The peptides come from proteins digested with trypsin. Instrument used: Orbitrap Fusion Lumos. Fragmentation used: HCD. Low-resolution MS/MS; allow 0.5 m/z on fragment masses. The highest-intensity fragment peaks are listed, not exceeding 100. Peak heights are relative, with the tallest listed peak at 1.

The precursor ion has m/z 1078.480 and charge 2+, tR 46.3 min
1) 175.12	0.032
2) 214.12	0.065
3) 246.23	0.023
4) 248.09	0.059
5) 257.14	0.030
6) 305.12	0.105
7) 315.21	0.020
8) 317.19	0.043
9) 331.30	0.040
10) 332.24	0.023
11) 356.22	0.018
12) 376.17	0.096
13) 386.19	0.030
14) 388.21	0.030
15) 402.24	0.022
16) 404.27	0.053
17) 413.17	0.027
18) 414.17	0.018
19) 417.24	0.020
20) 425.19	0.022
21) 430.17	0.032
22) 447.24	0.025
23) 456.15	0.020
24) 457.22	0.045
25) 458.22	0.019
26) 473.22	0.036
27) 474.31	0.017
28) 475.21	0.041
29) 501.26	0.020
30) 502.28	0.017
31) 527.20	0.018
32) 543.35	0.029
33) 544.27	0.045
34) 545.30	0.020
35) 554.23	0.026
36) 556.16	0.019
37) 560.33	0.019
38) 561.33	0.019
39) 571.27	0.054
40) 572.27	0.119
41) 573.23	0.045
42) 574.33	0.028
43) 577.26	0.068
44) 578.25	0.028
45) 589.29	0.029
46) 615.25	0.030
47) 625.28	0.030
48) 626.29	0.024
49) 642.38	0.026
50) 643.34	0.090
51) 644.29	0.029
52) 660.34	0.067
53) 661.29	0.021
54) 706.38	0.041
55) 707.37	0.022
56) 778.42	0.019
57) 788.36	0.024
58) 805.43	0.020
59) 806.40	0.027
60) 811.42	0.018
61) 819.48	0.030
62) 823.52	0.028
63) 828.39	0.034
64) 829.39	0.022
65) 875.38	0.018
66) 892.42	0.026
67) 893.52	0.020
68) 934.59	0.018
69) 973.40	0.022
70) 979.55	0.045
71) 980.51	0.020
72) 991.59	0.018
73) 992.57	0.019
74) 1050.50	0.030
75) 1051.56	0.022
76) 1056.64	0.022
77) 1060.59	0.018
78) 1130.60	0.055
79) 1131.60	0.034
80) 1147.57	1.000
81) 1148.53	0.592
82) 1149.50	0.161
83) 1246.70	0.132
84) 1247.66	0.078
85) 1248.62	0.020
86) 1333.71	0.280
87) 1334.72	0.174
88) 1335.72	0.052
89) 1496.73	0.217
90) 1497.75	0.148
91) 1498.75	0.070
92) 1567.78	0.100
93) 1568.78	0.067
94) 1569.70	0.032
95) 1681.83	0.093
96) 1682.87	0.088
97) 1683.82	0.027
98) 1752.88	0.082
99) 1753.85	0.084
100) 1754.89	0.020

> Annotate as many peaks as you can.
175.12,y1 +R
246.23,y2 +A
577.26,y5 +C[Carbamidomethyl]GN
706.38,y6 +E
819.48,y7 +L
979.55,y8 +C[Carbamidomethyl]
1050.50,y9 +A
1147.57,y10 +P
1246.70,y11 +V
1333.71,y12 +S
1496.73,y13 +Y
1567.78,y14 +A
1681.83,y15 +N
1752.88,y16 +A
248.09,b2 +SC[Carbamidomethyl]
305.12,b3 +G
404.27,b4 +V
475.21,b5 +A
589.29,b6 +N
660.34,b7 +A
823.52,b8 +Y
560.33,y5-NH3
1130.60,y10-NH3
386.19,b4-H2O
457.22,b5-H2O
571.27,b6-H2O
572.27,b6-NH3
642.38,b7-H2O
643.34,b7-NH3
805.43,b8-H2O
806.40,b8-NH3
892.42,b9-H2O
376.17,a4
447.24,a5
573.23,b6-NH3 M+1
578.25,y5 M+1
644.29,b7-NH3 M+1
661.29,b7 M+1
707.37,y6 M+1
980.51,y8 M+1
1051.56,y9 M+1
1131.60,y10-NH3 M+1
1148.53,y10 M+1
1247.66,y11 M+1
1334.72,y12 M+1
1497.75,y13 M+1
1568.78,y14 M+1
1682.87,y15 M+1
1753.85,y16 M+1

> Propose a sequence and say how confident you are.
SC[Carbamidomethyl]GVANAYSVPAC[Carbamidomethyl]LEC[Carbamidomethyl]GNAR (confidence 99%)

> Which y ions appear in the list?
y1, y2, y5, y6, y7, y8, y9, y10, y11, y12, y13, y14, y15 and y16.

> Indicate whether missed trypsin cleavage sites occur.
Missed sites: 0.

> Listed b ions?
b2, b3, b4, b5, b6, b7 and b8.

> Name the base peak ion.
m/z 1147.57 corresponds to y10, i.e. the last 10 residues (PACLECGNAR), charge 1+.